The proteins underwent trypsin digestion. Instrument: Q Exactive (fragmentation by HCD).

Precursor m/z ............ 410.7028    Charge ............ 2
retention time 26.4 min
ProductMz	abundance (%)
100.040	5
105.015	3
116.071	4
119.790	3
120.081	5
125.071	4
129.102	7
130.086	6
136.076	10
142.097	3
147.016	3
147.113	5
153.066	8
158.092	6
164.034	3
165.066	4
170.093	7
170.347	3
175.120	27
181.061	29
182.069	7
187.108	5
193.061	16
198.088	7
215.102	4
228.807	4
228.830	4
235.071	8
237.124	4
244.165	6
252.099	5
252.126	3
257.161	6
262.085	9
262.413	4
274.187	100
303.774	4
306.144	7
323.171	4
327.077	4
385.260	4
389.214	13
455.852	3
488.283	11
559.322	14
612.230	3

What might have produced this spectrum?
{"NM[+15.9949]AVDVR": 0.99}

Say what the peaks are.
175.120 -> y1+; 274.187 -> y2+; 389.214 -> y3+; 488.283 -> y4+; 559.322 -> y5+; 262.085 -> b2+; 158.092 -> y1-NH3+; 257.161 -> y2-NH3+; 198.088 -> b2-CH4SO+; 187.108 -> internal VD-CO; 215.102 -> internal VD

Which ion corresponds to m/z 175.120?
m/z 175.120 is due to y1+, that is, the last residue (R), charge 1+.

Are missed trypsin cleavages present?
The peptide contains none.

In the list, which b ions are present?
b2.

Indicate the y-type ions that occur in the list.
y1, y2, y3, y4 and y5.